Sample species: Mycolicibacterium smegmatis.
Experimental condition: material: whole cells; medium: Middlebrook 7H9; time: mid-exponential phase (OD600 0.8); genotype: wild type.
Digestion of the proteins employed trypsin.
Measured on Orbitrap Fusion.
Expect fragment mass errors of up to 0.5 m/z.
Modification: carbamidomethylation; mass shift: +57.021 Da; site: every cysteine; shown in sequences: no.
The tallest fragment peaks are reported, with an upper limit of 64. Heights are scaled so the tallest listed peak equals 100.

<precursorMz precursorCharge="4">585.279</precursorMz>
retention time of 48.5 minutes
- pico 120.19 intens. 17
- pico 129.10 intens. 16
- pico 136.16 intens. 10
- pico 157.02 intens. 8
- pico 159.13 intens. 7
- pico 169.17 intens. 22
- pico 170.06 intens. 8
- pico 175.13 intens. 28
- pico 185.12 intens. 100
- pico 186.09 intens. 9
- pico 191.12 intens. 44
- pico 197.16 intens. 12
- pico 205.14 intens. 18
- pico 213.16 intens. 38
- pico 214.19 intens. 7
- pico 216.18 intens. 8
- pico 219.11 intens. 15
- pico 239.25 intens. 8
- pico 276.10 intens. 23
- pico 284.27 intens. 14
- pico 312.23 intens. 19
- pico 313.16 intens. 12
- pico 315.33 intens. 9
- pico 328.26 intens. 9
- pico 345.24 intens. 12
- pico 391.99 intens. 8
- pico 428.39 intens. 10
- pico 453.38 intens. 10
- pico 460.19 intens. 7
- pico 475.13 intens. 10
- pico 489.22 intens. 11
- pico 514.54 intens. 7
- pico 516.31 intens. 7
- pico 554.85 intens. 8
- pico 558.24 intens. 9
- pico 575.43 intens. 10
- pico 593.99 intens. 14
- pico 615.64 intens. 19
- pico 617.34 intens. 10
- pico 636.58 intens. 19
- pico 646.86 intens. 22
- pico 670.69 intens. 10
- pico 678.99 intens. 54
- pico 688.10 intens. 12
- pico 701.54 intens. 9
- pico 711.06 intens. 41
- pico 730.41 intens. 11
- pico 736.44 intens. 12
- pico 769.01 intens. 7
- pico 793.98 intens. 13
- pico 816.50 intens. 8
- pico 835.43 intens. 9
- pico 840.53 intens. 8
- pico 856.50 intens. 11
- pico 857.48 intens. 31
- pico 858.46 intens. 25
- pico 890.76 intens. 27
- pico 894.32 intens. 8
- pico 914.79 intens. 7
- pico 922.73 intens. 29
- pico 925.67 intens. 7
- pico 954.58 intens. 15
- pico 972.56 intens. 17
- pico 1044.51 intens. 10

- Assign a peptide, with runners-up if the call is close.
  - VIAFGAEDDPSKFNM(+15.99)AHM(+15.99)GLR	confident, 99%

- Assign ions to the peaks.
  175.13 -> y1 +R, 345.24 -> y3 +GL, 315.33 -> y5^2+ +HM(+15.99), 554.85 -> y9^2+, 711.06 -> y12^2+ +PSK, 890.76 -> y15^2+ +EDD, 954.58 -> y17^2+ +GA, 213.16 -> b2 +VI, 284.27 -> b3 +A, 216.18 -> b4^2+ +F, 157.02 -> y1-18, 328.26 -> y3-17, 185.12 -> a2, 120.19 -> imm F

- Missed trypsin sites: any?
  Cleavage did not occur after K12; the total is 1.